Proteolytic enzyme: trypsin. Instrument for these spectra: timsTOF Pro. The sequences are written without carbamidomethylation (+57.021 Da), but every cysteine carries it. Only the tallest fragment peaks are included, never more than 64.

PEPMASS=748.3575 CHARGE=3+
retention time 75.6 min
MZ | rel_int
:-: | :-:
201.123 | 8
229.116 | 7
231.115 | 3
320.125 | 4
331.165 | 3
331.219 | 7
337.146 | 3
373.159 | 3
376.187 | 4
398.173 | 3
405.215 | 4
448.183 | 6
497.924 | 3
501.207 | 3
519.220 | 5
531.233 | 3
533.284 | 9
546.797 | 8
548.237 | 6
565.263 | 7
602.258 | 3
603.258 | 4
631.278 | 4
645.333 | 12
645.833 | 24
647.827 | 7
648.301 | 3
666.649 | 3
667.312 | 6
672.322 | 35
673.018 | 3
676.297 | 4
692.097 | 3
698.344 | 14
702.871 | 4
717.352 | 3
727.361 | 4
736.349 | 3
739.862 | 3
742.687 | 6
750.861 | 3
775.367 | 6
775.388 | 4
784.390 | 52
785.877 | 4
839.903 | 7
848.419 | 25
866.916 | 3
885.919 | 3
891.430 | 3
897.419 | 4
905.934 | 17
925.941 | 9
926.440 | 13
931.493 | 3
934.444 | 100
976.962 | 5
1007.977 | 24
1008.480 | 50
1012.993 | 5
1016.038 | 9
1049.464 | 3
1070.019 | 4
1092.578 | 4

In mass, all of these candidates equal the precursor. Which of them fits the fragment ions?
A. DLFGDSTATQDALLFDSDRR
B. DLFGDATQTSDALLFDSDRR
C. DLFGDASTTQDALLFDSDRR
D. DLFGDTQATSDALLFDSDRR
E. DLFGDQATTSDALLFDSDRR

DLFGDQATTSDALLFDSDRR, option E.

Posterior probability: 0.99
Assignments: 331.219 -> y2, 533.284 -> y4, 648.301 -> y5, 1092.578 -> y9, 546.797 -> y9^2, 647.827 -> y11^2, 698.344 -> y12^2, 784.390 -> y14^2, 848.419 -> y15^2, 905.934 -> y16^2, 934.444 -> y17^2, 1007.977 -> y18^2, 672.322 -> y18^3, 229.116 -> b2, 376.187 -> b3, 548.237 -> b5, 676.297 -> b6, 631.278 -> y5-17, 891.430 -> y7-17, 739.862 -> y13-18^2, 775.388 -> y14-18^2, 839.903 -> y15-17^2, 897.419 -> y16-17^2, 925.941 -> y17-17^2, 201.123 -> a2, 742.687 -> precursor-17^3, 320.125 -> FGD internal, 448.183 -> FGDQ internal, 926.440 -> y17-17^2 13C, 1008.480 -> y18^2 13C